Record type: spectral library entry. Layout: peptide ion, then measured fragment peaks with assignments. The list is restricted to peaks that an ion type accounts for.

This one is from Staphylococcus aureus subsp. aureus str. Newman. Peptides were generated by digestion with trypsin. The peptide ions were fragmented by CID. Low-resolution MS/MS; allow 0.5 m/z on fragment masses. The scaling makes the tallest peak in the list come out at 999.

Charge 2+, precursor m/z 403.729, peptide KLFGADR
175.15 79 y1
224.22 25 b2-H2O
225.20 48 b2-NH3
242.20 66 b2
371.41 32 b3-H2O
389.38 62 b3
394.58 191 precursor-H2O²⁺
418.23 234 y4
489.33 70 a5
565.36 999 y5
566.50 11 y5+i
632.42 132 b6
678.45 771 y6
679.49 18 y6+i
Confidence: 99%

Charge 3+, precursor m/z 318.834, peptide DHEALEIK
147.15 33 y1
251.60 120 y4²⁺
260.25 339 y2
283.48 246 b5²⁺
348.17 241 b6²⁺
371.24 347 y3-H2O
382.15 31 b3
389.21 999 y3
453.20 649 b4
502.35 53 y4
566.37 203 b5
Confidence: 99%

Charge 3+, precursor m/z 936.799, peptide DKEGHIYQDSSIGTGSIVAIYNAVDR
389.27 123 y3
460.35 173 y4
574.36 168 y5
737.46 789 y6
738.40 162 y6+i
795.00 184 b15²⁺
829.48 130 b16-H2O²⁺
838.70 310 b16²⁺
850.74 543 y7
886.18 638 b17-H2O²⁺
895.18 855 b17²⁺
919.63 431 y18²⁺
921.63 783 y8
922.64 185 y8+i
980.29 655 b19²⁺
1020.66 845 y9
1021.62 324 y9+i
1027.83 245 b20-H2O²⁺
1036.84 999 b20²⁺
1118.25 392 b21²⁺
1133.70 137 y10
1210.94 208 b23²⁺
1220.85 139 y11
1260.26 116 b24²⁺
1277.89 115 y12
1435.87 118 y14
Confidence: 99%

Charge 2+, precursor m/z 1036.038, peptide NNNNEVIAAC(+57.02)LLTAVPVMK
474.28 977 y4
475.35 134 y4+i
573.33 203 y5
586.10 98 b5
644.46 118 y6
668.46 149 b6-NH3
745.58 359 y7
746.60 144 y7+i
781.38 245 b7-NH3
782.49 89 b7-NH3+i
852.46 89 b8-NH3
858.54 253 y8
859.58 114 y8+i
923.57 119 b9-NH3
971.64 116 y9
1131.75 422 y10
1132.82 189 y10+i
1202.69 477 y11
1203.76 390 y11+i
1273.87 999 y12
1274.83 692 y12+i
1309.67 113 b12-NH3
1326.74 131 b12
1386.95 583 y13
1387.95 531 y13+i
1410.73 77 b13-NH3
1480.70 81 b14-H2O
1481.74 124 b14-NH3
1485.83 152 y14
1579.89 110 b15-H2O
1580.85 233 b15-NH3
1597.92 465 b15
1599.01 397 b15+i
Confidence: 99%

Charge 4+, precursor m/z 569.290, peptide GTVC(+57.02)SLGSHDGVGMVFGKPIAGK
536.56 26 b11²⁺
553.22 209 y11²⁺
600.45 20 b6-H2O
619.87 285 y19³⁺
670.74 39 y7
673.31 999 y20³⁺
688.70 28 y14²⁺
706.35 630 y21³⁺
720.74 22 b15-H2O²⁺
817.72 23 y8
Confidence: 99%